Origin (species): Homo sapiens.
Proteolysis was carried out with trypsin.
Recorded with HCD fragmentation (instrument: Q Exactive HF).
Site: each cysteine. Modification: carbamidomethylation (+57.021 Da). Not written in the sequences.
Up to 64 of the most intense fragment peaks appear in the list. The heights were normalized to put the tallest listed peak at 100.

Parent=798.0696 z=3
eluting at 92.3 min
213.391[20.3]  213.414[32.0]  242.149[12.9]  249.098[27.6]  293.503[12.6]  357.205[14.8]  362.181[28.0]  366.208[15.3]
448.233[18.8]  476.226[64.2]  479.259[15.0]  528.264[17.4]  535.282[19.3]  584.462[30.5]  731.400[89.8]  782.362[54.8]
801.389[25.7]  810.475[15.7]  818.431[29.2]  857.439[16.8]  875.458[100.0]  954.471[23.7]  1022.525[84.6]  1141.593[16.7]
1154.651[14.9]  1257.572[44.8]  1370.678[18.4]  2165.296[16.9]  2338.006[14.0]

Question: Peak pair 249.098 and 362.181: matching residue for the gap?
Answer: Between the peaks lies a gap of 113.083, matching leucine or isoleucine (L/I), for which the residue mass is 113.084.

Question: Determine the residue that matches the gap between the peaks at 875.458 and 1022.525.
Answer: A residue mass of 147.068, that of phenylalanine (F), matches the observed gap of 147.067.

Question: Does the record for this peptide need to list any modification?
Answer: Yes. The peptide carries the following: cyclisation to pyroglutamate on the N-terminus and acetylation on K9.

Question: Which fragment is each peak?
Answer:
m/z 535.282: y5
m/z 731.400: y7 +PV
m/z 366.208: y7 2+
m/z 818.431: y8 +S
m/z 875.458: y9 +G
m/z 1022.525: y10 +F
m/z 249.098: b2 +(-17.03)-QH
m/z 362.181: b3 +L
m/z 476.226: b4 +N
m/z 954.471: b9
m/z 528.264: b10 2+ +T
m/z 1257.572: b12 +SD
m/z 1370.678: b13 +I
m/z 357.205: y7-H2O 2+
m/z 857.439: y9-H2O
m/z 448.233: a4
m/z 479.259: internal PPGGK(+42.01)

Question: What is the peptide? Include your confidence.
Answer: (-17.03)-QHLNPPGGK(+42.01)TSDIFGSPVTATSR
Conf.: very strong, 99%

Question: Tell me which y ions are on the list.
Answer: y5, y7, y8, y9 and y10.

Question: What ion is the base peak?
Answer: The identity of the m/z 875.458 peak is y9: the last 9 residues (GSPVTATSR), charge 1+.